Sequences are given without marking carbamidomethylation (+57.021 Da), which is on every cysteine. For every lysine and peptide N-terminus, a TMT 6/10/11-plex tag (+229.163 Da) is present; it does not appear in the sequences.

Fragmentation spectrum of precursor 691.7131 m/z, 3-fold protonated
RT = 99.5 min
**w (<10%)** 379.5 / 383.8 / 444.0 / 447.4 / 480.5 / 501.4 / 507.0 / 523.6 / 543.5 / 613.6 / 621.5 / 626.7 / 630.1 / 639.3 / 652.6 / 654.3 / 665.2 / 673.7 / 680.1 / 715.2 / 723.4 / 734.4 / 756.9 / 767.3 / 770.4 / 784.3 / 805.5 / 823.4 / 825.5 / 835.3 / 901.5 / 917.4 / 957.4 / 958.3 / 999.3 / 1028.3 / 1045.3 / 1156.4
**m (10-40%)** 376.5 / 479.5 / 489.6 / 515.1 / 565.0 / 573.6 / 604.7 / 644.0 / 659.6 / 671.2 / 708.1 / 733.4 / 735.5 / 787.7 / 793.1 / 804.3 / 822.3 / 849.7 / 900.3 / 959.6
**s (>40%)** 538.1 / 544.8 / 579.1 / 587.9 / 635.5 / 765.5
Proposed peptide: IGCYVHDVIQDPAK (99%)
Mods: only the fixed ones; Formula: C87[13C]8H151N21[15N]2O26S; Matched intensity: 39%; Backbone bonds with an ion: 9 of 13; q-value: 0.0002; Protein match: Tyrosine-protein phosphatase non-receptor type 13 (PTPN13, Q12923); Residues: 1810-1823; Protein's organism: Homo sapiens
Labelled peaks:
376.5	y1
447.4	y2
538.1	b7²⁺
544.8	y3
626.7	y9²⁺
644.0	b9²⁺
659.6	y4
708.1	b10²⁺
723.4	b4
765.5	b11²⁺
787.7	y5
849.7	b13²⁺
959.6	b6

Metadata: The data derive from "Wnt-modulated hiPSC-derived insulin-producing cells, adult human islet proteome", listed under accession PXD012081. The sample analysed here came from Homo sapiens. The sample: run type: fraction series; material: hiPSC-derived pancreatic endocrine cells and adult pancreatic islets (mixed in TMT pool); extract: basic pH reversed-phase peptide fraction. Peptides were produced with trypsin as the protease. The instrument was Orbitrap Fusion, and the fragmentation method was CID. Low-resolution MS/MS; allow 0.5 m/z on fragment masses.